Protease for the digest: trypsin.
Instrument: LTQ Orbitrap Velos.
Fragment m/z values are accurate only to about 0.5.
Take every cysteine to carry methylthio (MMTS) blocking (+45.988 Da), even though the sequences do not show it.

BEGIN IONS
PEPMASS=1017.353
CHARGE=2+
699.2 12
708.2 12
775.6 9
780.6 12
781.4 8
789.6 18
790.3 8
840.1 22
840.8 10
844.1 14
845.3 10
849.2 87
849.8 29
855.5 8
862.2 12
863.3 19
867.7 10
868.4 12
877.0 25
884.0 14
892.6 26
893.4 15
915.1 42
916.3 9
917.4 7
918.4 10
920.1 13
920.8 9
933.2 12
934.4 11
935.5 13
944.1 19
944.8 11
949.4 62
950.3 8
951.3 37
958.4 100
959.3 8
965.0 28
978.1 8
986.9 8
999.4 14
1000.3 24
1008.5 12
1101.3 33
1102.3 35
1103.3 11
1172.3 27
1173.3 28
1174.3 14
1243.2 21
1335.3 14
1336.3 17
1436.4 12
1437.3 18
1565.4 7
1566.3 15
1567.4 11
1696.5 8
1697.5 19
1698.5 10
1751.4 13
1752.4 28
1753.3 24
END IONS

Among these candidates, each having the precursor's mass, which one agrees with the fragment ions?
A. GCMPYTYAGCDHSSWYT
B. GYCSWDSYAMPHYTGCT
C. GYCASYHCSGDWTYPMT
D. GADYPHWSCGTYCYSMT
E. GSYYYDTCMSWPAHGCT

GCMPYTYAGCDHSSWYT, labeled A.

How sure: 99%
Peak labels:
ion	m/z
b6	699.2
b7-H2O	844.1
y14++	849.2
b7	862.2
b8	933.2
precursor-H2O++	1008.5
y9	1101.3
y10	1172.3
y11	1335.3
y12	1436.4
b14	1565.4
y14	1696.5
b15	1751.4